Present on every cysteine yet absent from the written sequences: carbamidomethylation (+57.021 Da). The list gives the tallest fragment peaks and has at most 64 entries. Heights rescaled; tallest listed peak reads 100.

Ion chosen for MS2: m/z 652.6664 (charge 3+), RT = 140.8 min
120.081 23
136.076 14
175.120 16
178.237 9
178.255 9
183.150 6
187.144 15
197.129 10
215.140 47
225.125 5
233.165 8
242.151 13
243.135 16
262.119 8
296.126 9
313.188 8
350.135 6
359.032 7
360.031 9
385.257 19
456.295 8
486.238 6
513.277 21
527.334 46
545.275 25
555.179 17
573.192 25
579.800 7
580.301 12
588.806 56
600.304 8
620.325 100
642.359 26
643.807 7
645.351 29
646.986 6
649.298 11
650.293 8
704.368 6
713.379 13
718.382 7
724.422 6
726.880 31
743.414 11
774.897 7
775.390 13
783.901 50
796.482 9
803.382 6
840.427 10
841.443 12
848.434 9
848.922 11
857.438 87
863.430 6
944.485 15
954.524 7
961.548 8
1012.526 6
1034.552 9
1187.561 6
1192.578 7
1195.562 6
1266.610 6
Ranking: not identified
Precursor neutral mass: 1954.977 Da

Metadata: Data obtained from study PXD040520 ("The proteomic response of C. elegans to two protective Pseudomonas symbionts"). Organism(s): Caenorhabditis elegans. The sample: material: whole body; genotype: wild type; treatment: Escherichia coli OP50 (control); time: 12 h post L4 (young adult); medium: peptone-free medium plates. Protein digestion was performed with trypsin. Recorded with HCD fragmentation (instrument: Orbitrap Fusion Lumos).